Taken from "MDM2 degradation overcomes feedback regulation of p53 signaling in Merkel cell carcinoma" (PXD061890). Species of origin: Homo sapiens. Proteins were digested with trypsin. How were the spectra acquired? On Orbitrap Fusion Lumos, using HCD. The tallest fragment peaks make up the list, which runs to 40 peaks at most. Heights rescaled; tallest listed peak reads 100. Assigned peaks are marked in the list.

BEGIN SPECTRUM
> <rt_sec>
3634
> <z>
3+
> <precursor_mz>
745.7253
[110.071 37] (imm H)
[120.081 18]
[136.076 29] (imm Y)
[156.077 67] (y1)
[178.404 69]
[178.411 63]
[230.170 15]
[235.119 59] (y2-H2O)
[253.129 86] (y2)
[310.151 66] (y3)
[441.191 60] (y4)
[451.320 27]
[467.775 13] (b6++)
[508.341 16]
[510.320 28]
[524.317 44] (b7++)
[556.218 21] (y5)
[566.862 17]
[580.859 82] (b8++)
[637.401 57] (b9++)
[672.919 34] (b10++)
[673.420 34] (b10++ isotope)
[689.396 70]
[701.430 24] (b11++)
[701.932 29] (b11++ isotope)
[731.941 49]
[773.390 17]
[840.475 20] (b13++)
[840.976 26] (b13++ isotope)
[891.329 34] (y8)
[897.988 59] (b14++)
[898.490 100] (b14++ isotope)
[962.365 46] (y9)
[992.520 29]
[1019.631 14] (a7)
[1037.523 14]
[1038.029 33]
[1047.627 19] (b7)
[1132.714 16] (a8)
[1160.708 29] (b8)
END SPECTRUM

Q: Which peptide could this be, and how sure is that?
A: [TMTpro]-RPYGVGLLIAGYDDMGPH - 0.99

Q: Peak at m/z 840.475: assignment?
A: The ion observed at m/z 840.475 is b13++. It represents the first 13 residues (RPYGVGLLIAGYD), charge 2+.

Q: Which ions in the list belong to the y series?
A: y1, y2, y3, y4, y5, y8 and y9.

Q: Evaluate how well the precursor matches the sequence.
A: Theory gives m/z 745.7232; the error is then +2.8 ppm.